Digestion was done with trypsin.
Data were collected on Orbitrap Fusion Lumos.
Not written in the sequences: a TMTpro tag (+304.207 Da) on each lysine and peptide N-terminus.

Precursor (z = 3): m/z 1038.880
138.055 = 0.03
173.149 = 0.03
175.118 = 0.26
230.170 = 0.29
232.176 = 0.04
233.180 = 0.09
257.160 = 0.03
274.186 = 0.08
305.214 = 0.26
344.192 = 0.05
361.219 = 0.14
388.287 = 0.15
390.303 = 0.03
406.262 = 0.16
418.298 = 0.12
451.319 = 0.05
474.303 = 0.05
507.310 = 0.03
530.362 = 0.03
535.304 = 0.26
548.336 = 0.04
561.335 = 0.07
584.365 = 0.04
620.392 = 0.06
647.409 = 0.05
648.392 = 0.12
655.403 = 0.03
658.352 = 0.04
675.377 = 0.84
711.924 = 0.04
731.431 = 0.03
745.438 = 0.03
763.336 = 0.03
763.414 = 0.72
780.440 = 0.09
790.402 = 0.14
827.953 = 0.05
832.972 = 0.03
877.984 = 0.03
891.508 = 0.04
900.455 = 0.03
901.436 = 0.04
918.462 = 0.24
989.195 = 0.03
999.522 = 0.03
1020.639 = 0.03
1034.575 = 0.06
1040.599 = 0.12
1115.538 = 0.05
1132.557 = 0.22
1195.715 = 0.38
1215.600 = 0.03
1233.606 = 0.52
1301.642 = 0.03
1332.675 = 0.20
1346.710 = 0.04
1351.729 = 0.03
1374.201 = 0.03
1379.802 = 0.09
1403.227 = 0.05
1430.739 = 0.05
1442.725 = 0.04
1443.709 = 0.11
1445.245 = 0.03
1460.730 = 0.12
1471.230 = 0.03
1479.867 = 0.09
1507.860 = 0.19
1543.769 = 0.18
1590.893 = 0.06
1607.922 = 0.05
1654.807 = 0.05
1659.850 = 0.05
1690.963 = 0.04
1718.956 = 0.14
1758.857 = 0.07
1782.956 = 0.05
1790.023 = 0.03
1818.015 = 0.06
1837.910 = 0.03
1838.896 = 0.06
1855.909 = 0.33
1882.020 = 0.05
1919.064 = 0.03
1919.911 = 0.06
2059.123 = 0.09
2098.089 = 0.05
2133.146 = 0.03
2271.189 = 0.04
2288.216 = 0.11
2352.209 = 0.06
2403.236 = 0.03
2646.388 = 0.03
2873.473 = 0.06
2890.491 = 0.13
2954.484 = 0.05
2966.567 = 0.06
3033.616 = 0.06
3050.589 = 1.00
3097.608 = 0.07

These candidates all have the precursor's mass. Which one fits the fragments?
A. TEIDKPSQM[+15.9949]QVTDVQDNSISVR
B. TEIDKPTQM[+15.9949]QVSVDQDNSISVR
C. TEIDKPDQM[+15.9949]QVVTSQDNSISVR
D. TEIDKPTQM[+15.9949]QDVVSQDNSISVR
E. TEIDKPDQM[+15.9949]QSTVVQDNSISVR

Answer: A
Series b and y, matched ions: 25 for A, 16 for B, 15 for C, 15 for D and 16 for E.

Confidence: 0.99
Explained peaks: 675.377 [y6], 763.414 [b4], 1233.606 [y11], 1195.715 [b5], 1855.909 [y17-CH4SO], 175.118 [y1], 535.304 [b2], 305.214 [cleaved tag], 918.462 [y8], 1132.557 [y10], 1332.675 [y12], 1507.860 [b8], 1543.769 [y14-CH4SO], 406.262 [b1], 1718.956 [b10-CH4SO], 790.402 [y7], 361.219 [y3], 648.392 [b3], 1460.730 [y13], 2288.216 [y18-CH4SO], 1443.709 [y13-NH3], 1479.867 [a8], 1379.802 [b7], 274.186 [y2], 561.335 [y5], 1758.857 [y16-CH4SO], 1590.893 [b9-CH4SO], 1818.015 [b11-CH4SO], 1919.911 [y17], 620.392 [a3], 2352.209 [y18], 344.192 [y3-NH3], 1782.956 [b10], 1115.538 [y10-NH3], 827.953 [b9++], 474.303 [y4], 2098.089 [b13], 1882.020 [b11], 901.436 [y8-NH3], 658.352 [y6-NH3], 1442.725 [y13-H2O], 548.336 [DK internal], 507.310 [a2], 1215.600 [y11-H2O], 257.160 [y2-NH3], 999.522 [y9-H2O], 1919.064 [b12-CH4SO], 530.362 [KP internal], 900.455 [y8-H2O], 2403.236 [y19-CH4SO]